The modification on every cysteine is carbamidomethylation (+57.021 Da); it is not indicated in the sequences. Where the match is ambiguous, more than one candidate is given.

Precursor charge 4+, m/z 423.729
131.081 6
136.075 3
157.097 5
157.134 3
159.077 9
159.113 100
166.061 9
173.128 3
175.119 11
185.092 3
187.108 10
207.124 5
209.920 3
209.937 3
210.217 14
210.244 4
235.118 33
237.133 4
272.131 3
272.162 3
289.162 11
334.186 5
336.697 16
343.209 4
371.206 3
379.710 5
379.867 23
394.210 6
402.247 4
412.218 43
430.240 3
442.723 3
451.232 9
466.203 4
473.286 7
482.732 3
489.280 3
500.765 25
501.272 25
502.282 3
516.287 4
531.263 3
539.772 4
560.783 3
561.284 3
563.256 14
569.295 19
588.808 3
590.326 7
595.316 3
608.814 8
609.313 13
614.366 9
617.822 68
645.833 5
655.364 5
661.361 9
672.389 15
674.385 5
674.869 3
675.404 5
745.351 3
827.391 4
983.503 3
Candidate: SVSAIPHVNN[Deamidated]NINRR, very strong, 98%
Theoretical neutral mass: 1690.8863 Da
Cleavages seen: 8 of 14
Measured neutral mass: 1690.887 Da
Order not shown by the fragments: S1-V2, S3-I5, N11-R14
Peak labels: 159.113 [a2]; 617.822 [y10^2]; 412.218 [y10^3]; 235.118 [internal-PH]; 501.272 [y8^2 13C]; 500.765 [y8^2]; 379.867 [y9^3]; 569.295 [y9^2]; 336.697 [y5^2]; 672.389 [y5]; 563.256 [internal-PHVNN[Deamidated]]; 609.313 [y10-17^2]; 175.119 [y1]; 187.108 [b2]; 451.232 [y7^2]; 159.077 [internal-SA]; 394.210 [y6^2]; 131.081 [internal-SA-28]; 207.124 [internal-PH-28]; 655.364 [y5-17]; 334.186 [internal-PHV]; 237.133 [internal-HV]; 466.203 [internal-HVNN[Deamidated]]; 561.284 [y9-17^2 13C]; 983.503 [y8-17]; 272.162 [internal-SAI]; 560.783 [y9-17^2]; 442.723 [y7-17^2]

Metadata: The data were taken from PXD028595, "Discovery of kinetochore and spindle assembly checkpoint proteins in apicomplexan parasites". Organism of origin: Plasmodium berghei anka. On-bead reduction (DTE), alkylation (iodoacetamide) and overnight trypsin digestion in urea/ammonium bicarbonate, C18 desalting; nanoLC (Easy nLC 1000, 25 cm C18, 90 min) on Q Exactive HF, data-dependent HCD top 20. Experimental condition: strain: ANKA; extract: immunoprecipitation (on-bead digest). Tandem mass spectra were obtained on Q Exactive HF.